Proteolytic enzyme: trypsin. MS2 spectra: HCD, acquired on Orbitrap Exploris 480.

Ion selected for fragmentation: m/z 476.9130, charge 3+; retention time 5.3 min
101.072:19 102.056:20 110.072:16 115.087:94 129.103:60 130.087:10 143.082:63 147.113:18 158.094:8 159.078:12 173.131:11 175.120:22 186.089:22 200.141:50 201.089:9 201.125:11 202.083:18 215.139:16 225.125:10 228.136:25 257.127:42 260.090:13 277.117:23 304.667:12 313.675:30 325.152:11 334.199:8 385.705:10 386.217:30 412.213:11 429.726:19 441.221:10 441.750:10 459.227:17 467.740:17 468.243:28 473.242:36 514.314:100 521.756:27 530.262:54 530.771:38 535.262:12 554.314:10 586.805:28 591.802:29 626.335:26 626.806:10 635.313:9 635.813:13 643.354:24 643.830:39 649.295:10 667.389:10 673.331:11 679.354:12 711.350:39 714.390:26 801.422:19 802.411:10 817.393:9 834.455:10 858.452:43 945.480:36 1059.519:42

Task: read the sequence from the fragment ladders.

The precursor sits at m/z 476.9130 with charge 3+, so the neutral mass is 1427.717 Da.

Beginning at water plus a proton (19.018), read the y ions from the C-terminus:
y1 147.113: +128.095 = K
y ion 514.314: +367.201 = a gap, not read here
y ion 643.354: +129.040 = E
y ion 714.390: +71.036 = A
y ion 801.422: +87.032 = S
y ion 858.452: +57.030 = G
y ion 945.480: +87.028 = S
y ion 1059.519: +114.039 = N
Intact peptide (MH+) less the final y ion: 369.21 = a gap, not read here

Here is the b series, read from the N-terminus and starting from a proton (1.007):
b2 143.082: +142.075 = perhaps A + A
b3 257.127: +114.045 = N

From b 257.127, y 1059.519 and the neutral mass: 113.09 = L/I

Sequence with mass gaps: (142.075 Da)NLNSGSAE(367.201 Da)K. L stands for leucine or isoleucine, which have the same mass.

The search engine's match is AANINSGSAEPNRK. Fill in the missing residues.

142.075 = AA (calculated 142.074)
367.201 = PNR (calculated 367.197)
Whole peptide: calculated 1427.712 Da, measured 1427.717.

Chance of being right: 0.99
Fragment annotation: y4 (514.314), a2 (115.087), b2 (143.082), y1-H2O (129.103), y10^2 (530.262), int NI-CO (200.141), y8 (858.452), y10 (1059.519), b3 (257.127), y12^2 (643.830), y9 (945.480), y9^2 (473.242), y11^2 (586.805), y10-NH3^2 (521.756), y6 (714.390), y5-NH3 (626.335), int NI (228.136), y5 (643.354), int AN (186.089), E immonium (102.056), y8^2 (429.726), y7 (801.422), int NS (202.083), y1 (147.113), y12-NH3^2 iso1 (635.813), y13^2 (679.354), int SA (159.078), y1-NH3 (130.087), y12-NH3^2 (635.313), int AE (201.089), int AN-CO (158.094)